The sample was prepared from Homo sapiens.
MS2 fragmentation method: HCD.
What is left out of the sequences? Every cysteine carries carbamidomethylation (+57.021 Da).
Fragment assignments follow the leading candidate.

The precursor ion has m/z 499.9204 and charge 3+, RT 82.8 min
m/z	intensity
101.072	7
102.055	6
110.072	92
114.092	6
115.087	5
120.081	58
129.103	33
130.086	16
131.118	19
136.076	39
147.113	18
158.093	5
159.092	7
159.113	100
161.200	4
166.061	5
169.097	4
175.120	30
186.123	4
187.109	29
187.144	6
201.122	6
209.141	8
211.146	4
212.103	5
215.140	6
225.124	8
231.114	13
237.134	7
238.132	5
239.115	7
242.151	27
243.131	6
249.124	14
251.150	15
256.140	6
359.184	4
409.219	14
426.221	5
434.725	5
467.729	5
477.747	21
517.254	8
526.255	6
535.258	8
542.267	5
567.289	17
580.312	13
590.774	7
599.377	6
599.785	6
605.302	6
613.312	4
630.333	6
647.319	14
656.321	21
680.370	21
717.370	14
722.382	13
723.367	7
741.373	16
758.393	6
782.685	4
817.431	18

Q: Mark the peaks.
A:
175.120 y1+
409.219 y3+
567.289 y5+
680.370 y6+
817.431 y7+
477.747 y8++
535.258 y9++
599.785 y10++
656.321 y11++
187.109 b2+
158.093 y1-NH3+
590.774 y10-H2O++
647.319 y11-H2O++
169.097 b2-H2O+
526.255 b5-H2O+
159.113 a2+
201.122 internal LS
215.140 internal LE-CO
225.124 internal LE-H2O
243.131 internal LE
251.150 internal HL
102.055 immonium E
110.072 immonium H
136.076 immonium Y

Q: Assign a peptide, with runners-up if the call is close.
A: SVLEN(+0.98)HHLSAAYR
Confidence in the match: 0.99

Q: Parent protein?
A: Dual specificity calcium/calmodulin-dependent 3',5'-cyclic nucleotide phosphodiesterase 1C (PDE1C, Q14123), residues 295 to 307.

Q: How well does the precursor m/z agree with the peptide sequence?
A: The calculated m/z comes out at 499.9197, for an error of +1.5 ppm.

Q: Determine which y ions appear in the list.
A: y1, y3, y5, y6, y7, y8, y9, y10 and y11.

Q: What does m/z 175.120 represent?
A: It is y1+ at m/z 175.120: the last residue (R), charge 1+.